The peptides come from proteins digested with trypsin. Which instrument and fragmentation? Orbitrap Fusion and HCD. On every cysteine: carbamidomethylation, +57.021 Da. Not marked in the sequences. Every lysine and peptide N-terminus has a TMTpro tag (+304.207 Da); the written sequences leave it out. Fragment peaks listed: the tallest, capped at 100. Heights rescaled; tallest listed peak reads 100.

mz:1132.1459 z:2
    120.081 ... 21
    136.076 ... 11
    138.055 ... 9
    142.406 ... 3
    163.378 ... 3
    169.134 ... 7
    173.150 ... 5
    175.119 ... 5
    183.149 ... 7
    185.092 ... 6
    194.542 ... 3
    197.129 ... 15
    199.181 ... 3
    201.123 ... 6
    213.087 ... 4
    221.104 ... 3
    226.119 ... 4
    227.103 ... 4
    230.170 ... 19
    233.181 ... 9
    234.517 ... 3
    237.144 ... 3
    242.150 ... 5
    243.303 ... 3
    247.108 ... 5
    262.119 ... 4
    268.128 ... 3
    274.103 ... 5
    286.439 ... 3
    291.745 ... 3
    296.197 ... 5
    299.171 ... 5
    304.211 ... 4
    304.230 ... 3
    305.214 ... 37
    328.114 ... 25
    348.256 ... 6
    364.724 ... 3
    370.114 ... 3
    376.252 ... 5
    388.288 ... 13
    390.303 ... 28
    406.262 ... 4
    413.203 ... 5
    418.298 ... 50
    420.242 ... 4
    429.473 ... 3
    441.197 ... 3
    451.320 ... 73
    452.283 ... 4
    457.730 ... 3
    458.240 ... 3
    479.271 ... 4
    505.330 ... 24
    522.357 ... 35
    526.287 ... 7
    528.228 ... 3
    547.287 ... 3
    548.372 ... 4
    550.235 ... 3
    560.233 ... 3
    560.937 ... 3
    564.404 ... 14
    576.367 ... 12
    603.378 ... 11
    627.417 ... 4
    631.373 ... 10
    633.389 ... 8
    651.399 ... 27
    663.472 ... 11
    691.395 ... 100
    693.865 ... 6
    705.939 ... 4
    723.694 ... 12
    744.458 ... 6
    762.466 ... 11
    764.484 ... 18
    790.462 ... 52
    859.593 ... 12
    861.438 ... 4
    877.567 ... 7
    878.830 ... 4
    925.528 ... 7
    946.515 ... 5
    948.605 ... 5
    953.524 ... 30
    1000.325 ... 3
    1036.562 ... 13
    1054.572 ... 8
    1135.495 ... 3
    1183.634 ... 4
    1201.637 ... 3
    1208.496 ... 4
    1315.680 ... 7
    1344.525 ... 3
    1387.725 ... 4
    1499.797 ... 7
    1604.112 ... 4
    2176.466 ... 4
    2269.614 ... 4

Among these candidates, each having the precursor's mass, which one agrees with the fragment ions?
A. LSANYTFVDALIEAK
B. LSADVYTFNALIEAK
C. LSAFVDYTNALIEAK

Best fit: B
Series b and y, matched ions: 11 for A, 16 for B and 12 for C.

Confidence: near certain
What each peak is: 691.395 [b4] | 451.320 [y1] | 790.462 [b5] | 418.298 [b1] | 305.214 [tag ion] | 522.357 [y2] | 953.524 [b6] | 390.303 [a1] | 651.399 [y3] | 505.330 [b2] | 120.081 [imm. F] | 764.484 [y4] | 1036.562 [b7-H2O] | 576.367 [b3] | 136.076 [imm. Y] | 762.466 [a5] | 633.389 [y3-H2O] | 1054.572 [b7] | 877.567 [y5] | 1499.797 [b11] | 925.528 [a6] | 1315.680 [b9] | 948.605 [y6] | 299.171 [NAL internal] | 274.103 [SAD internal] | 262.119 [FN internal] | 548.372 [a3] | 1183.634 [b8-H2O] | 1201.637 [b8]